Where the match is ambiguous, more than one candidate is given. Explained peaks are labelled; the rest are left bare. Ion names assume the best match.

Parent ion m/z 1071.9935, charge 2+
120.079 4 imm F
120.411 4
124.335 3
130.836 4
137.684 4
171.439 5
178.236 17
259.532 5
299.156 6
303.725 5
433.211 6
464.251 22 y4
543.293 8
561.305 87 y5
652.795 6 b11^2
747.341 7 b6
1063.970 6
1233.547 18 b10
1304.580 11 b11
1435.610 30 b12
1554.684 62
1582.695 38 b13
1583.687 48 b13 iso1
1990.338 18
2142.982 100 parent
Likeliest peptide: NRPYTDEELDAMFPPGYK
Assignment confidence: 90%
Modified residues: none
Molecular formula: C96H139N23O31S
Calculated mass: 2141.9728 Da
Precursor error: -0.2 ppm
Bond coverage: 6 of 17
Observed mass: 2141.972 Da
Order taken from the database: N1-D6, E7-D10, P15-K18

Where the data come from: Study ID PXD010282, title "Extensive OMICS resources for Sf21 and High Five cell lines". The study covers Spodoptera frugiperda and Trichoplusia ni. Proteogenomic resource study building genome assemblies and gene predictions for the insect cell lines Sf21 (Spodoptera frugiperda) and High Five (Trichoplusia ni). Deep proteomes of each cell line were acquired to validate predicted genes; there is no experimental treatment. Experimental condition: strain: High Five; material: cells; extract: tryptic peptides, high pH reversed-phase prefractionated; method: MaxQuant Andromeda peak list, HCD FTMS. Cleaved with trypsin. Fragment peaks have been charge-reduced to 1+ wherever their charge could be determined.